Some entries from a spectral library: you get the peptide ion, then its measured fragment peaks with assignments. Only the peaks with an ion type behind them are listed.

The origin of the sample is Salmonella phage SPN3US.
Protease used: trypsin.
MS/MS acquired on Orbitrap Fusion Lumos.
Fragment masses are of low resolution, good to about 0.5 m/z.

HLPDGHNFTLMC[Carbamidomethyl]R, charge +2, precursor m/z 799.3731
BEGIN PEAKS
175.15;10 "y1"
223.18;100 "a2"
251.15;91 "b2"
330.17;4 "b3-18"
466.24;6 "y3"
568.22;8 "y9^2+"
579.21;4 "y4"
665.45;10 "y11-18^2+"
674.32;52 "y11^2+"
680.30;8 "y5"
730.86;13 "y12^2+"
790.46;7 "precursor-18^2+"
827.32;9 "y6"
941.35;14 "y7"
1078.37;5 "y8"
1135.41;22 "y9"
1347.43;48 "y11"
1348.41;8 "y11 M+1"
END PEAKS
Reliability: 0.99

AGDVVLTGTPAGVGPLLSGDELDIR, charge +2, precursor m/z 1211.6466
BEGIN PEAKS
175.08;17 "y1"
226.18;8 "b3-18"
244.02;29 "b3"
288.19;100 "y2"
315.13;35 "a4"
325.11;10 "b4-18"
343.13;50 "b4"
403.20;10 "y3"
414.20;24 "a5"
442.19;38 "b5"
443.17;12 "b5 M+1"
516.22;10 "y4"
555.23;15 "b6"
638.27;11 "b7-18"
645.26;25 "y5"
646.28;8 "y5 M+1"
656.35;13 "b7"
683.24;7 "y13-18^2+"
695.42;8 "b8-18"
796.45;16 "b9-18"
797.45;8 "b9-18 M+1"
805.09;10 "y16^2+"
814.34;11 "b9"
817.25;10 "y7"
904.33;26 "y8"
905.38;14 "y8 M+1"
1017.39;8 "y9"
1227.58;9 "y11"
1284.52;22 "y12"
END PEAKS
Reliability: 0.99

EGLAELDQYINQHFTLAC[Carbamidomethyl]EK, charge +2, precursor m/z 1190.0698
BEGIN PEAKS
120.13;42 "immonium F"
147.09;63 "y1"
187.13;63 "b2"
300.15;71 "b3"
353.13;53 "b4-18"
371.21;52 "b4"
436.12;100 "y3"
482.24;71 "b5-18"
500.28;55 "b5"
507.23;80 "y4"
613.42;44 "b6"
624.46;43 "y10^2+"
721.29;51 "y6"
868.41;54 "y7"
1005.54;72 "y8"
1181.02;52 "precursor-18^2+"
1247.57;61 "y10"
END PEAKS
Reliability: 0.99

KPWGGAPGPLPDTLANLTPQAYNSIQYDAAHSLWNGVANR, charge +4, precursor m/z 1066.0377
BEGIN PEAKS
136.09;40 "immonium Y"
175.16;39 "y1"
226.16;47 "b2"
360.12;32 "y3"
469.22;35 "b4"
516.24;24 "y5"
577.35;29 "y10^2+"
597.21;67 "b6"
612.32;25 "y6-18"
630.29;38 "y6"
694.51;33 "b14^2+"
751.32;22 "b8"
816.23;48 "y7"
894.22;21 "b18^2+"
929.42;28 "y8"
961.45;100 "b10"
962.49;39 "b10 M+1"
1008.64;24 "y18^2+"
1016.40;36 "y9"
1125.59;31 "y20^2+"
1153.48;24 "y10"
1238.17;55 "y22^2+"
END PEAKS
Reliability: 0.99